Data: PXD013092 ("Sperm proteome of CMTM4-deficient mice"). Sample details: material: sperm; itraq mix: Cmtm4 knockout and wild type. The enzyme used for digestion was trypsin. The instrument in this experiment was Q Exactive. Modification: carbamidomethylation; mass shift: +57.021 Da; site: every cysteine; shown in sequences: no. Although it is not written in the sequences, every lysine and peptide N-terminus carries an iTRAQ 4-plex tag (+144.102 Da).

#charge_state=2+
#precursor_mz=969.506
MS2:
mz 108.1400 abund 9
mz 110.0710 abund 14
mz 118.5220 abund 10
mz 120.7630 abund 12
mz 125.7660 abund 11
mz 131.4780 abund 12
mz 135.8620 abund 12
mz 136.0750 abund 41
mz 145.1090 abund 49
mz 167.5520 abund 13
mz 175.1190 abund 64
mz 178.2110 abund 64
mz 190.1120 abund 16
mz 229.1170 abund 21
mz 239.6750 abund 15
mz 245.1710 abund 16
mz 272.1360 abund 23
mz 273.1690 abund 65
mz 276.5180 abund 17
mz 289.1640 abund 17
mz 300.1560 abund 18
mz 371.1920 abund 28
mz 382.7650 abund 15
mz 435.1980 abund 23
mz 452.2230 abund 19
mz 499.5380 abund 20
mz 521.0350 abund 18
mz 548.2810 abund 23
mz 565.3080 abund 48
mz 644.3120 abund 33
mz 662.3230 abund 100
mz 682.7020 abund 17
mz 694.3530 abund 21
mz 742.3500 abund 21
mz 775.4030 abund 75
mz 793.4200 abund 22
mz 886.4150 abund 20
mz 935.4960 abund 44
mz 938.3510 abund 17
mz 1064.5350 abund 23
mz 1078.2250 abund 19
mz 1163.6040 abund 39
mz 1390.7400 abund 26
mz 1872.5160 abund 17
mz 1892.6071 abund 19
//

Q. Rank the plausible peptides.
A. QTSSNIVEAAVEIYNR, probability 99%

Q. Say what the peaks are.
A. 662.32 b5 | 775.40 b6 | 273.17 b1 | 175.12 y1 | 145.11 cleaved tag | 565.31 y4 | 935.50 y8 | 136.08 imm Y | 1163.60 y10 | 644.31 b5-H2O | 371.19 VEAA internal | 1390.74 y12 | 1064.54 y9 | 548.28 b4 | 435.20 y3-NH3 | 272.14 y2-NH3 | 793.42 y6 | 694.35 y5 | 229.12 VE internal | 452.22 y3 | 300.16 VEA internal | 289.16 y2 | 245.17 a1

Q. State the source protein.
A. Dynein, axonemal, heavy chain 6 (Dnah6, E9Q0B6), residues 2259 to 2274.

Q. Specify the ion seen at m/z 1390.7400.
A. The ion observed at m/z 1390.7400 is y12. It represents the last 12 residues (NIVEAAVEIYNR), charge 1+.

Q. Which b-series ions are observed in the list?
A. b1, b4, b5 and b6.